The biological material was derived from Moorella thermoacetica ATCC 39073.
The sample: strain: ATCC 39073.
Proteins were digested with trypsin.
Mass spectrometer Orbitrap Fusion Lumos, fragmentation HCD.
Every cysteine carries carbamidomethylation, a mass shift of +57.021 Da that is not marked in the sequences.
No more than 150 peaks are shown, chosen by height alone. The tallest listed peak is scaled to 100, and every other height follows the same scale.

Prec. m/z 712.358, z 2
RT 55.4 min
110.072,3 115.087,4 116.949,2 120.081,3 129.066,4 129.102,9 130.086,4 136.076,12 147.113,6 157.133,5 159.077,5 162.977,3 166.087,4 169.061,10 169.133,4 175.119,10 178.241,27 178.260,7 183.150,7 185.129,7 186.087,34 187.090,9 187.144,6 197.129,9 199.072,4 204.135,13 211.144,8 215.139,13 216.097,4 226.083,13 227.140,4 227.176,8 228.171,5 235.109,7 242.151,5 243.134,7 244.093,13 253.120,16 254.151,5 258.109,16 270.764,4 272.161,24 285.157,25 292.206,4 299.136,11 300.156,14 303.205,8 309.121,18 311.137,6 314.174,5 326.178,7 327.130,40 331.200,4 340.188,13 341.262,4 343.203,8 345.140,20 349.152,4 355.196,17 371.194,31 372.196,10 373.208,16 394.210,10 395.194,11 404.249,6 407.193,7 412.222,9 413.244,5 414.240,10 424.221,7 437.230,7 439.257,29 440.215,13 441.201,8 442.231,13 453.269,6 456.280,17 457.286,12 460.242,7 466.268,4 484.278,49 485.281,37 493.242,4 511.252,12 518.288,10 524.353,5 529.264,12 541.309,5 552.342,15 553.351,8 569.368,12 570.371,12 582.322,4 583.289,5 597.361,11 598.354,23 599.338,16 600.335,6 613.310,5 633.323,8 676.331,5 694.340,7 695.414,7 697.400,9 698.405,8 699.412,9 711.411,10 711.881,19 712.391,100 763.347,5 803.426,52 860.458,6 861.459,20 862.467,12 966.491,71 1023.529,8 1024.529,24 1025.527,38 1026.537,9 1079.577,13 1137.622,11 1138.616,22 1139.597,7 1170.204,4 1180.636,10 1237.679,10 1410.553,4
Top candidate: ENTLYGLDNTVGK (prob. 99%)
Modifications: none; Calculated mass: 1422.6991 Da; Backbone bonds with an ion: 10 of 12; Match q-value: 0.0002; Taxon: Moorella thermoacetica; Observed mass: 1422.701 Da; Termini: one end was not made by the enzyme; Residues the ladder does not order: E1-N2, G6-L7
Identified fragments:
| m/z | ion |
|---|---|
| 147.113 | y(1) |
| 204.135 | y(2) |
| 303.205 | y(3) |
| 404.249 | y(4) |
| 518.288 | y(5) |
| 633.323 | y(6) |
| 803.426 | y(8) |
| 966.491 | y(9) |
| 1079.577 | y(10) |
| 1180.636 | y(11) |
| 244.093 | b(2) |
| 345.140 | b(3) |
| 129.102 | y(1)-H2O |
| 130.086 | y(1)-NH3 |
| 226.083 | b(2)-H2O |
| 327.130 | b(3)-H2O |
| 440.215 | b(4)-H2O |
| 441.201 | b(4)-NH3 |
| 216.097 | a(2) |
| 136.076 | immonium Y |